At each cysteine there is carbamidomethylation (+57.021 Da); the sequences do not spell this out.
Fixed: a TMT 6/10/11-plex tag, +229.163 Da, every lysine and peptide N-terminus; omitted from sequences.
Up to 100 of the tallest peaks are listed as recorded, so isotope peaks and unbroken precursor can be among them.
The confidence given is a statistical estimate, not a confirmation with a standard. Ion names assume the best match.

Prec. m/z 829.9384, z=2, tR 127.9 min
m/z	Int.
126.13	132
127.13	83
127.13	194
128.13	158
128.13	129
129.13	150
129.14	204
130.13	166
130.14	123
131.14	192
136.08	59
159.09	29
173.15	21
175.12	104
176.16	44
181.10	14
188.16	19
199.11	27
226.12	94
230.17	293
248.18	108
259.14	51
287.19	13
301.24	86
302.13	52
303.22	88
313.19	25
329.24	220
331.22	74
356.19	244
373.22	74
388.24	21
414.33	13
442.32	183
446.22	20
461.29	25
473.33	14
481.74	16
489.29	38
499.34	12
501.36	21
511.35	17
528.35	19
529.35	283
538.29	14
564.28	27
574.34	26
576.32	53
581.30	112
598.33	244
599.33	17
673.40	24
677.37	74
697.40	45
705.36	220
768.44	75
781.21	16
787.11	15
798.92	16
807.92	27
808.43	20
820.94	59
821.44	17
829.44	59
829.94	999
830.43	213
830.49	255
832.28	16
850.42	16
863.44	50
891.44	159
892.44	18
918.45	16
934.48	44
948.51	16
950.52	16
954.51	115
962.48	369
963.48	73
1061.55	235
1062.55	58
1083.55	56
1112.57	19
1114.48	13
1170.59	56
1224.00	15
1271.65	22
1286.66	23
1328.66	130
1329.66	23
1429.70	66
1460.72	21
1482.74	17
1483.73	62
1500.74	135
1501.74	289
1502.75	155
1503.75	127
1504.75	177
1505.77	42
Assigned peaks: y(1) 175.12, y(3) 373.22, y(5) 598.33, y(6) 697.40, y(7) 768.44, y(8) 954.51, y(9) 1083.55, y(10) 1170.59, y(11) 1271.65, y(12) 1328.66, b(1) 331.22, b(2) 388.24, b(3) 489.29, b(4) 576.32, b(5) 705.36, b(6) 891.44, b(7) 962.48, b(8) 1061.55, b(10) 1286.66, y(2)-NH3 259.14, y(3)-NH3 356.19, y(5)-NH3 581.30, a(1) 303.22, a(3) 461.29, a(5) 677.37, a(6) 863.44, a(7) 934.48, parent-H2O^2 820.94, parent^2 829.94, int. PT-H2O 181.10, int. PT 199.11, int. PQ 226.12, imm W 159.09, cleaved tag 230.17, reporter ion 126.13, reporter ion 127.13, reporter ion 127.13, reporter ion 128.13, reporter ion 128.13, reporter ion 129.13, reporter ion 129.14, reporter ion 130.13, reporter ion 130.14, reporter ion 131.14, y(5)+i 599.33, parent-H2O^2+i 821.44, parent^2+i 830.43, b(6)+i 892.44, b(7)+i 963.48, b(8)+i 1062.55, y(12)+i 1329.66
Leading candidate: TGTSEWAVPQPTR
Reliability: near certain, 99%
Mods: only the fixed ones | Formula: C70[13C]4H116N19[15N]O23 | Calculated mass: 1657.8627 Da | Intensity explained: 68% | Bonds covered: 10 of 12 | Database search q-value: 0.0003 | Protein's organism: Homo sapiens | Residues whose order the peaks leave open: P9-Q10, P11-T12

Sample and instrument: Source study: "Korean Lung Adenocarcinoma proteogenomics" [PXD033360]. Sample origin: Homo sapiens. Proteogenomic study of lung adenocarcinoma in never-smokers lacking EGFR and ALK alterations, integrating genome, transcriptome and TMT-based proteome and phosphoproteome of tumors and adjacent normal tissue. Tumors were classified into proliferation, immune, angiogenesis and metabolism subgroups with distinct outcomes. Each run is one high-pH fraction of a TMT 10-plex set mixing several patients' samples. Recorded for this sample: material: lung tissue; clinical group: never-smoker lung adenocarcinoma without EGFR or ALK alteration; extract: tryptic peptides, high-pH reversed-phase fraction, global proteome; fraction: 12. Proteolysis: trypsin. Setup: Q Exactive, HCD.